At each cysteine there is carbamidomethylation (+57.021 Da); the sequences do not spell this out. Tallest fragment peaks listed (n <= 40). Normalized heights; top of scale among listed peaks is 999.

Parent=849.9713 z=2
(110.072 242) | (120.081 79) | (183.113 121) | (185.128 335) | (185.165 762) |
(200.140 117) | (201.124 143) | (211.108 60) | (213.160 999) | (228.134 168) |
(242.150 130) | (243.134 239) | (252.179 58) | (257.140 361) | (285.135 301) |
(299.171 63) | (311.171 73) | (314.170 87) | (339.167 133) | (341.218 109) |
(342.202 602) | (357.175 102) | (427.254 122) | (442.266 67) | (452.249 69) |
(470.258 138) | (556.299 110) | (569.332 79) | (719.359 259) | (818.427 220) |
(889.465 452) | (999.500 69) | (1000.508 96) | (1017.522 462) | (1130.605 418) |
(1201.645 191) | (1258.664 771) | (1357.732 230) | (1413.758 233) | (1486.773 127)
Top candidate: VLEVGALQAVYELER[Label:13C(6)15N(4)]
How sure: 0.99
Competing matches: none
Modified residues: a heavy SILAC label on R15; Elemental formula: C70[13C]6H125N15[15N]4O24; Monoisotopic mass: 1697.9228 Da; Backbone bonds with an ion: 13 of 14; Source protein: DNA-directed RNA polymerase I subunit RPA1 (POLR1A, O95602); Protein positions: 126-140
What each peak is:
185.128,y1
185.165,a2
213.160,b2
228.134,int VGA
242.150,int LQ
243.134,int LE
299.171,int QAV
314.170,y2
341.218,int VGAL
342.202,b3
357.175,int EVGA
427.254,y3
556.299,y4
569.332,b6
719.359,y5
818.427,y6
889.465,y7
1017.522,y8
1130.605,y9
1201.645,y10
1258.664,y11
1357.732,y12
1486.773,y13

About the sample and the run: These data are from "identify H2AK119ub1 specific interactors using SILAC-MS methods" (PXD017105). Sample organism: Homo sapiens. Recorded for this sample: strain: HEK293T; material: nuclear extract pull-down; extract: mononucleosome pull-down, in-gel digest; bait: H2AK119ub1 mononucleosome and unmodified H2A mononucleosome mixed. Enzyme: trypsin. Fragmentation: HCD; instrument: Q Exactive.